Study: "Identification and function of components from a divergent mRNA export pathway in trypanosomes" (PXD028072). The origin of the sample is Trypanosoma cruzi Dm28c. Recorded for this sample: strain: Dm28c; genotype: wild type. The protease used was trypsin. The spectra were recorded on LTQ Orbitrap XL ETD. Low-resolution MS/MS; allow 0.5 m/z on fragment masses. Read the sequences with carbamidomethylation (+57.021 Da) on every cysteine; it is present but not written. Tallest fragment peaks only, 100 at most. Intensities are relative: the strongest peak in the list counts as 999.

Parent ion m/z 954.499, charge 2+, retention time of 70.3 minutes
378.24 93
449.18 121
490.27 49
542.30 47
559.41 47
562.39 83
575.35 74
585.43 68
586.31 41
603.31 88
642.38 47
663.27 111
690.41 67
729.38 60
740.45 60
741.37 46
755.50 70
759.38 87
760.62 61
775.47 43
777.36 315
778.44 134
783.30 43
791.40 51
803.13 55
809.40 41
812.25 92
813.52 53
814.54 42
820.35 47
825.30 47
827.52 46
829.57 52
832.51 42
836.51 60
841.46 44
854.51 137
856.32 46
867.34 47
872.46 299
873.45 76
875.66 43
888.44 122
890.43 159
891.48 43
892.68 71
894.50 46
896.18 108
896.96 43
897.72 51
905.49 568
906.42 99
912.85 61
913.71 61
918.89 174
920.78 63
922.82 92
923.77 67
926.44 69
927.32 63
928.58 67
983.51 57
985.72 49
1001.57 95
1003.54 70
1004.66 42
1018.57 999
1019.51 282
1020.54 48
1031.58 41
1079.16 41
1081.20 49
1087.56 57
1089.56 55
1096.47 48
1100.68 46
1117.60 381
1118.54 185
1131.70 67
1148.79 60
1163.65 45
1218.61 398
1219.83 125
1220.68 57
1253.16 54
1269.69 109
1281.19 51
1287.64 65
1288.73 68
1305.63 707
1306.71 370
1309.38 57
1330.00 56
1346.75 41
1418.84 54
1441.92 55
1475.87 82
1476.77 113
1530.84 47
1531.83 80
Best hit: LGDFGISTVLQNTLACAK
P(correct): 0.99
Modified residues: only the fixed ones | Calculated mass: 1906.9822 Da | Share of listed intensity explained: 62% | Cleavages seen: 13 of 17 | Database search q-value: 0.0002 | Protein: non-specific serine/threonine protein kinase (TCDM_00285, V5C224)
Fragment matches:
| m/z | ion |
|---|---|
| 1018.57 | y(9) |
| 1305.63 | y(12) |
| 905.49 | y(8) |
| 1218.61 | y(11) |
| 1117.60 | y(10) |
| 1306.71 | y(12) iso1 |
| 777.36 | y(7) |
| 872.46 | b(9)-H2O |
| 1019.51 | y(9) iso1 |
| 1118.54 | y(10) iso1 |
| 890.43 | b(9) |
| 778.44 | y(7) iso1 |
| 888.44 | y(8)-NH3 |
| 449.18 | y(4) |
| 663.27 | y(6) |
| 906.42 | y(8) iso1 |
| 1001.57 | y(9)-NH3 |
| 378.24 | y(3) |
| 812.25 | y(15)(2+) |
| 603.31 | b(6) |
| 759.38 | y(7)-H2O |
| 562.39 | y(5) |
| 1475.87 | y(14) |
| 873.45 | b(9)-H2O iso1 |
| 575.35 | a(6) |
| 1003.54 | b(10) |
| 690.41 | b(7) |
| 1131.70 | b(11) |
| 1287.64 | y(12)-H2O |
| 791.40 | b(8) |
| 490.27 | b(5) |
| 1530.84 | b(15) |
| 891.48 | b(9) iso1 |
| 1004.66 | b(10) iso1 |
| 1346.75 | b(13) |